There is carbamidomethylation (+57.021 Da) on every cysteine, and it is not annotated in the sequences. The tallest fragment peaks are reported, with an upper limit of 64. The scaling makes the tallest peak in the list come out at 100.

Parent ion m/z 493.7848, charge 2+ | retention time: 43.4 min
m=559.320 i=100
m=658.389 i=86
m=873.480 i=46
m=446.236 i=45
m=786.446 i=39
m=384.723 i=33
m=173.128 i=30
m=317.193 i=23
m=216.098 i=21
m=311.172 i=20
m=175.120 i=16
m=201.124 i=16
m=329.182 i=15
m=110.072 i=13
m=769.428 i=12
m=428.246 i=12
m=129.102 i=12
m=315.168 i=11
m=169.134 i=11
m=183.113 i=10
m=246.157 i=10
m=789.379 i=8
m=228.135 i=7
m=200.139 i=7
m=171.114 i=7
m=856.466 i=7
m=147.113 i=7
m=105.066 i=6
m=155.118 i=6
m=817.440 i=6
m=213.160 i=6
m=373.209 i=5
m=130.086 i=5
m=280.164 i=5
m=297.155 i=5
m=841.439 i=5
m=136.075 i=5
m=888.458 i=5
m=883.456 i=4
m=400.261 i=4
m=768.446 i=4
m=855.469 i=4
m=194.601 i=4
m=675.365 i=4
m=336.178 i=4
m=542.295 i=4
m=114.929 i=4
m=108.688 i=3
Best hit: LSQVIEAAR
Probability: 99%
PTMs: none; Molecular formula: C42H75N13O14; Theoretical neutral mass: 985.5556 Da; Bond coverage: 8 of 8; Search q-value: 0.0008; Stretches of unproven order: none
Labelled peaks: a2 173.128 | y1 175.120 | b2-H2O 183.113 | internal-QV-CO 200.139 | b2 201.124 | internal-VI 213.160 | internal-SQ 216.098 | internal-QV 228.135 | y2 246.157 | y5^2+ 280.164 | internal-SQV-H2O 297.155 | b3-H2O 311.172 | internal-SQV 315.168 | y3 317.193 | b3 329.182 | y7-H2O^2+ 384.723 | b4 428.246 | y4 446.236 | y5-NH3 542.295 | y5 559.320 | y6 658.389 | y7-NH3 769.428 | y7 786.446 | y8-H2O 855.469 | y8 873.480

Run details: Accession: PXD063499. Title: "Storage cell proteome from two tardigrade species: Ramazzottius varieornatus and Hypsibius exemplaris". The study covers Ramazzottius varieornatus and Hypsibius exemplaris. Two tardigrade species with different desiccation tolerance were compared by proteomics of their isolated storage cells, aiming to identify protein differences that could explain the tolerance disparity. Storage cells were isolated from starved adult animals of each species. Sample details: material: storage cells; treatment: starved 48 h. The protein sample was treated with trypsin for digestion. The peptide ions were fragmented by HCD; the mass spectrometer was Orbitrap Exploris 480.